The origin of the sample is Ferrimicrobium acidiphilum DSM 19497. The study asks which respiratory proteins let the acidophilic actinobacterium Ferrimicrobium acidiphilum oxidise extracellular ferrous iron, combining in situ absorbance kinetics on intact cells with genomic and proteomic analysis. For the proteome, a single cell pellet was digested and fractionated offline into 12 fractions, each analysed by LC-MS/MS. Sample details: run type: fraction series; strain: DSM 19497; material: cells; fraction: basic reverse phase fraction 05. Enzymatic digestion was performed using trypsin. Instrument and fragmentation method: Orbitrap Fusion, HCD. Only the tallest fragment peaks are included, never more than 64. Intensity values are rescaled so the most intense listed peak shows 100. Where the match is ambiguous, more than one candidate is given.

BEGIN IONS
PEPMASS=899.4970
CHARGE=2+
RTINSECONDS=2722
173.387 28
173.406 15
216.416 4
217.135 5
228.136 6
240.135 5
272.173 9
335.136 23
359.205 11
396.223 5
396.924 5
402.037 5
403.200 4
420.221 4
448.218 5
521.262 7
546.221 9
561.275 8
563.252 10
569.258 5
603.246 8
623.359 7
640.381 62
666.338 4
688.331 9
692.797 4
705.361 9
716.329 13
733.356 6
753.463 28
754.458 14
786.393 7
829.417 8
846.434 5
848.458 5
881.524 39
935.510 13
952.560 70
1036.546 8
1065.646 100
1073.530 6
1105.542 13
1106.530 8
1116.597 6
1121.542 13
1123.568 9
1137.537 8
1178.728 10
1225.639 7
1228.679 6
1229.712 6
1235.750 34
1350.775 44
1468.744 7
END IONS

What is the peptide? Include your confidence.
YGNLDGILAQLPALSPR (prob. 99%)

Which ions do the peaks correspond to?
y10 at 1065.646 | y9 at 952.560 | y6 at 640.381 | y13 at 1350.775 | y8 at 881.524 | y12 at 1235.750 | y7 at 753.463 | b3 at 335.136 | b7-NH3 at 716.329 | y3 at 359.205 | b5 at 563.252 | y11 at 1178.728 | y2 at 272.173 | b5-NH3 at 546.221 | a7 at 705.361 | b8-NH3 at 829.417 | b6-NH3 at 603.246 | y6-NH3 at 623.359 | b7 at 733.356 | internal NL at 228.136 | b4 at 448.218 | b8 at 846.434

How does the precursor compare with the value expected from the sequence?
By calculation the m/z is 899.4965, which means an error of +0.5 ppm.

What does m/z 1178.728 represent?
Peak m/z 1178.728 -> y11: the last 11 residues (ILAQLPALSPR), charge 1+.